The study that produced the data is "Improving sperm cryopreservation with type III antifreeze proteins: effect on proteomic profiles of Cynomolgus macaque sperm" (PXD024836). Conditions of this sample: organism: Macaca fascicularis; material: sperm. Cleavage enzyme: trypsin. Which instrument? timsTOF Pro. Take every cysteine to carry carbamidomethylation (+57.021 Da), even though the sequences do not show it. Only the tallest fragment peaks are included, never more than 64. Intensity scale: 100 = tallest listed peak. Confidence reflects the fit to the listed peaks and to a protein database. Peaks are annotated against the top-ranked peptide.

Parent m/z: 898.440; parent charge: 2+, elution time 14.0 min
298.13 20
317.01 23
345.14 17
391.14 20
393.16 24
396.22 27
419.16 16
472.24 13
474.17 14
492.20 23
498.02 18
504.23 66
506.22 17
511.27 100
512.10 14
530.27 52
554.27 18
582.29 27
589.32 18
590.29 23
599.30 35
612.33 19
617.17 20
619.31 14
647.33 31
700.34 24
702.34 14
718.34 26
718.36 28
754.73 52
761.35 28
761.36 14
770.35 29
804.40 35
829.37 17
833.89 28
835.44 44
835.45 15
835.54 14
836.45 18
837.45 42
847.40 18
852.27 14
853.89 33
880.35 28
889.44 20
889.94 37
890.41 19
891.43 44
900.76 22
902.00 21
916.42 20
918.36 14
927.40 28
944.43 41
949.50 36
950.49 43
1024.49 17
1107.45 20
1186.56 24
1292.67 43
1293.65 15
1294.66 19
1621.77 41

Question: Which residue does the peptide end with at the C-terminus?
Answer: Arginine, written R.

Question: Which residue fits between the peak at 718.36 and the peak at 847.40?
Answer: The residue mass of glutamate (E) is 129.04, which matches the gap of 129.04.

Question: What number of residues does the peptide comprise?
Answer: The peptide has 16 residues.

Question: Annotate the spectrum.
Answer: y4 (511.27), b5 (504.23), y8 13C (950.49), y11 (1292.67), b15 (1621.77), b9-NH3 (944.43), prec-NH3++ (889.94), y8 (949.50), y14++ (804.40), b6-H2O (599.30), b7 (718.36), int PQVA (396.22), b11 (1186.56), b7-H2O (700.34), y10++ (590.29), prec-H2O++ (889.44), b4 (391.14), b8 (847.40), b8-H2O (829.37), y7 (835.45)

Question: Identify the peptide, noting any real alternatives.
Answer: STSDLLTENPQVAQHR
How sure: 99%